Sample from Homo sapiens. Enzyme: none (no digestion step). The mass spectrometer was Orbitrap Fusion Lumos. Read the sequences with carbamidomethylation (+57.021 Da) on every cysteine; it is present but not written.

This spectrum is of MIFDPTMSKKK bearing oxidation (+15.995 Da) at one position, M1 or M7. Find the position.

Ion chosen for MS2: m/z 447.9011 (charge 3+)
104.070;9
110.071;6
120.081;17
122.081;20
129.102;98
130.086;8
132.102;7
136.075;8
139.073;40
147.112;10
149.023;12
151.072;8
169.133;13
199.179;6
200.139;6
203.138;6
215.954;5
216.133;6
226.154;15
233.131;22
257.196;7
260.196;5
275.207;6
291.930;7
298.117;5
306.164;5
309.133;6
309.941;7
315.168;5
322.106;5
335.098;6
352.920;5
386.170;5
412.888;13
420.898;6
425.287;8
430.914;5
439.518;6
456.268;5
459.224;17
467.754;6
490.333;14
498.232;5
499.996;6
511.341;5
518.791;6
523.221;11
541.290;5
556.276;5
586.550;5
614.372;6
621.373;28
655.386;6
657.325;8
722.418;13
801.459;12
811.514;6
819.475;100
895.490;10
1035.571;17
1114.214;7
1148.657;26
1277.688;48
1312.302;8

Site = M1; peptide = M[Oxidation]IFDPTMSKKK. On the basis of y5 at 621.373, y6 at 722.418 and y7 at 819.475, the site that fits is M1, not M7.

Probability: 0.99
Ions assigned: 147.11 is y1; 275.21 is y2; 490.33 is y4; 621.37 is y5; 722.42 is y6; 819.48 is y7; 467.75 is y8^2+; 541.29 is y9^2+; 523.22 is b4; 129.10 is y1-H2O; 130.09 is y1-NH3; 257.20 is y2-H2O; 801.46 is y7-H2O; 459.22 is b4-CH4SO; 556.28 is b5-CH4SO; 657.33 is b6-CH4SO; 233.13 is a2; 120.08 is F immonium